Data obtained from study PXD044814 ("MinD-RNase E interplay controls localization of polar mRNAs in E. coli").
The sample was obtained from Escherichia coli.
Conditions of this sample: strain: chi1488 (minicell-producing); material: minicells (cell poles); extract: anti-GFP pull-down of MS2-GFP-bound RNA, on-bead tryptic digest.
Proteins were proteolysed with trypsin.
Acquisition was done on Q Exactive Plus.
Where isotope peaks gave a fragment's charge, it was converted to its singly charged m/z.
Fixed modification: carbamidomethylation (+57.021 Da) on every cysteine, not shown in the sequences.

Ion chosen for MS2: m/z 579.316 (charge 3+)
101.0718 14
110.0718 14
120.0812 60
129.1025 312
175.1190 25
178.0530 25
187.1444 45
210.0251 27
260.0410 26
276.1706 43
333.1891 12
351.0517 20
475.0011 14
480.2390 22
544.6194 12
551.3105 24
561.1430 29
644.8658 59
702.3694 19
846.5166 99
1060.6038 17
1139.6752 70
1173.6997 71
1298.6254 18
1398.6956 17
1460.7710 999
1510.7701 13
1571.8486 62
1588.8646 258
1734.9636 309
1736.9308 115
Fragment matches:
* 175.1190 = y1 +R
* 846.5166 = y7
* 1060.6038 = y9 +VD
* 1173.6997 = y10 +I
* 644.8658 = y11 2+ +D
* 1460.7710 = y13 +GD
* 1588.8646 = y14 +K
* 276.1706 = b2 +FK
* 333.1891 = b3 +G
* 1571.8486 = y14-NH3
* 120.0812 = imm. F
Ranking:
1. FKGDDIVDTVTLTRR - confident, 99%
Formula: C75H126N22O25
Calculated monoisotopic mass: 1734.9264 Da
Share of listed intensity explained: 60%
Organism: Escherichia coli